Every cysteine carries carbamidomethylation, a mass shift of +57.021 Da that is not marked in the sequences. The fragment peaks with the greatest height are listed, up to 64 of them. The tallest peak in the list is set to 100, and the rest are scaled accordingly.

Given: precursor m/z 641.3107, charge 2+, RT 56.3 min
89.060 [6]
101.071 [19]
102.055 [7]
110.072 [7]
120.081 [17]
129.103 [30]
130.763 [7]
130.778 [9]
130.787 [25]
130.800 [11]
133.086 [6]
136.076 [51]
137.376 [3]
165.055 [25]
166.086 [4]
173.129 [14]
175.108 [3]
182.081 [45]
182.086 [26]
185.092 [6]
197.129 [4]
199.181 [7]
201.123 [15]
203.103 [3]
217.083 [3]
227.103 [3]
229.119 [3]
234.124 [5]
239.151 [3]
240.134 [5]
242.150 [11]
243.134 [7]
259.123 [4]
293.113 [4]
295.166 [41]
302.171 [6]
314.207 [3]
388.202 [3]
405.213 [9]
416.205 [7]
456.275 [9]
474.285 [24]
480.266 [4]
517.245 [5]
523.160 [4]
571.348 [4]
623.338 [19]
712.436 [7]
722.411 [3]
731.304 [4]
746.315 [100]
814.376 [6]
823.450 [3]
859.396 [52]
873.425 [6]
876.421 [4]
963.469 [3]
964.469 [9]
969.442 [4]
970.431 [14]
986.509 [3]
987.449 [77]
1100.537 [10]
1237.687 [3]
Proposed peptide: KQMENDIQLY - almost certain
Mods: none | Elemental formula: C55H88N14O19S | Calculated mass: 1280.6071 Da | Error: -0.2 ppm | Bonds covered: 6 of 9 | Protein: Centromere-associated protein E (CENPE, Q02224) | Organism: Homo sapiens | Measured neutral mass: 1280.607 Da
Marked peaks: Q immonium (101.071), E immonium (102.055), Y immonium (136.076), y1 (182.081), internal DI-CO (201.123), internal DI (229.119), b2-H2O (239.151), b2-NH3 (240.134), internal IQ (242.150), y2 (295.166), b3 (388.202), y3-H2O (405.213), b4 (517.245), b6 (746.315), b7 (859.396), b8-H2O (969.442), b8-NH3 (970.431), b8 (987.449), b9 (1100.537)

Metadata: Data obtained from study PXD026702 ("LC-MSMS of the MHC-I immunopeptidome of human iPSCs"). Biological source: Homo sapiens. Sample details: strain: Fibro-iPSC; material: cells; treatment: interferon gamma; dose: 40 ng/mL; time: 72 hours; extract: MHC class I immunoprecipitation (W6/32). Enzyme field: none; sample not digested. Data acquired on Q Exactive HF.